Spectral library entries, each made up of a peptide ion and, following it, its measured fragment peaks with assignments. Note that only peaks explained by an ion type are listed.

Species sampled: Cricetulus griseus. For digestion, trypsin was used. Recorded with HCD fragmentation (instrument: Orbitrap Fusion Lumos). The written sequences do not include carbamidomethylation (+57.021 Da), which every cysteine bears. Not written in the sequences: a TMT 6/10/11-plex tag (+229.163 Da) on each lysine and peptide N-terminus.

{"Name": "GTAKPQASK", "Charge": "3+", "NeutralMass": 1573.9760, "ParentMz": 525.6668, "peakList": [[230.171, 999, "cleaved tag"], [287.192, 70, "b1"], [360.246, 55, "a2"], [376.277, 168, "y1"], [388.241, 105, "b2"], [408.772, 325, "b4 2+"], [431.282, 60, "a3"], [459.277, 147, "b3"], [463.308, 195, "y2"], [519.664, 43, "prec-H2O 3+"], [519.994, 102, "prec-NH3 3+"], [521.328, 146, "b6 2+"], [534.346, 244, "y3"], [556.847, 80, "b7 2+"], [558.862, 86, "y6 2+"], [594.380, 60, "y7 2+"], [600.363, 77, "b8 2+"], [644.904, 46, "y8 2+"], [759.458, 954, "y5"], [816.536, 71, "b4"]]}
Match probability: 99%

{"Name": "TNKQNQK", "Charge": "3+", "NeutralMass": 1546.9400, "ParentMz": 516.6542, "peakList": [[230.170, 999, "cleaved tag"], [331.218, 62, "b1"], [376.276, 331, "y1"], [465.792, 72, "b4 2+"], [504.335, 90, "y2"], [510.650, 81, "prec-H2O 3+"], [510.979, 331, "prec-NH3 3+"], [522.814, 121, "b5 2+"], [552.350, 99, "y5 2+"], [586.842, 64, "b6 2+"], [600.858, 53, "y6-NH3 2+"], [609.372, 130, "y6 2+"], [618.378, 193, "y3"], [746.436, 117, "y4"]]}
Match probability: 99%

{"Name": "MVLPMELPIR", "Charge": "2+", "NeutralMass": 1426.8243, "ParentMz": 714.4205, "peakList": [[158.093, 36, "y1-NH3"], [175.119, 381, "y1"], [183.150, 202, "LP-CO internal"], [201.106, 51, "PM-CO internal"], [211.145, 165, "LP internal"], [229.101, 88, "PM internal"], [230.171, 736, "cleaved tag"], [271.177, 90, "y2-NH3"], [333.217, 307, "a1"], [358.145, 329, "PME internal"], [361.212, 767, "b1"], [368.231, 500, "y3-NH3"], [385.257, 223, "y3"], [432.285, 212, "a2"], [460.280, 885, "b2"], [471.228, 227, "LPME internal"], [481.315, 96, "y4-NH3"], [498.342, 637, "y4"], [545.370, 106, "a3"], [568.282, 38, "PMELP internal"], [573.365, 999, "b3"], [627.384, 49, "y5"], [670.418, 50, "b4"], [758.425, 56, "y6"], [773.463, 53, "a5"], [801.459, 270, "b5"], [838.451, 83, "y7-NH3"], [855.478, 778, "y7"], [902.507, 145, "a6"], [930.501, 668, "b6"], [968.562, 393, "y8"], [1015.591, 41, "a7"], [1043.585, 210, "b7"], [1067.630, 452, "y9"]]}
Match probability: 99%

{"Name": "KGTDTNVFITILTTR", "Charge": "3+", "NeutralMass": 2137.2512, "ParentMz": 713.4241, "peakList": [[120.081, 87, "F immonium"], [158.092, 46, "y1-NH3"], [175.119, 166, "y1"], [230.170, 247, "cleaved tag"], [259.140, 62, "y2-NH3"], [377.215, 44, "y3"], [430.765, 709, "b4 2+"], [481.290, 136, "b5 2+"], [490.298, 125, "y4"], [529.305, 61, "b6-H2O 2+"], [538.311, 999, "b6 2+"], [587.845, 638, "b7 2+"], [603.382, 118, "y5"], [661.379, 379, "b8 2+"], [704.430, 360, "y6"], [707.421, 72, "prec-H2O 3+"], [707.749, 109, "prec-NH3 3+"], [717.921, 158, "b9 2+"], [759.440, 239, "b10-H2O 2+"], [768.445, 77, "b10 2+"], [817.514, 352, "y7"], [860.523, 49, "b4"], [964.582, 451, "y8"], [1063.651, 107, "y9"], [1075.614, 174, "b6"], [1146.689, 41, "a7"], [1174.684, 48, "b7"], [1177.693, 80, "y10"], [1278.741, 244, "y11"], [1551.836, 96, "y14"]]}
Match probability: 99%

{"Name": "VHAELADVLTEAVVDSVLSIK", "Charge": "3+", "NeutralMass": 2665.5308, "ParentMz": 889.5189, "peakList": [[201.124, 70, "LS internal"], [230.170, 477, "cleaved tag"], [284.124, 55, "TEA-H2O internal"], [302.134, 115, "TEA internal"], [329.239, 49, "b1"], [333.693, 60, "b4 2+"], [376.277, 540, "y1"], [390.236, 121, "b5 2+"], [425.754, 52, "b6 2+"], [483.267, 999, "b7 2+"], [489.360, 309, "y2"], [532.801, 370, "b8 2+"], [537.335, 64, "b3"], [576.392, 266, "y3"], [589.343, 92, "b9 2+"], [630.862, 250, "b10-H2O 2+"], [666.377, 132, "b4"], [689.476, 323, "y4"], [695.384, 133, "b11-H2O 2+"], [704.385, 55, "b11 2+"], [730.902, 54, "b12-H2O 2+"], [739.906, 62, "b12 2+"], [779.460, 49, "b5"], [788.544, 49, "y5"], [850.500, 89, "b6"], [875.574, 66, "y6"], [965.526, 239, "b7"], [990.605, 88, "y7"], [1064.594, 153, "b8"], [1089.669, 85, "y8"], [1177.681, 100, "b9"]]}
Match probability: 99%

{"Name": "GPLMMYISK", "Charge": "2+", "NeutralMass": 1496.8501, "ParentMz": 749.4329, "peakList": [[230.170, 999, "cleaved tag"], [259.197, 67, "a1"], [287.192, 186, "b1"], [342.184, 42, "PLM internal"], [376.276, 241, "y1"], [384.246, 43, "b2"], [463.307, 269, "y2"], [469.333, 171, "a3"], [473.223, 30, "PLMM internal"], [497.329, 201, "b3"], [576.391, 167, "y3"], [600.374, 100, "a4"], [628.369, 290, "b4"], [731.415, 56, "a5"], [739.455, 202, "y4"], [759.409, 278, "b5"], [870.495, 207, "y5"], [894.477, 145, "a6"], [922.471, 330, "b6"], [1001.534, 119, "y6"], [1007.561, 56, "a7"], [1035.558, 164, "b7"], [1122.590, 81, "b8"], [1211.674, 53, "y8"]]}
Match probability: 99%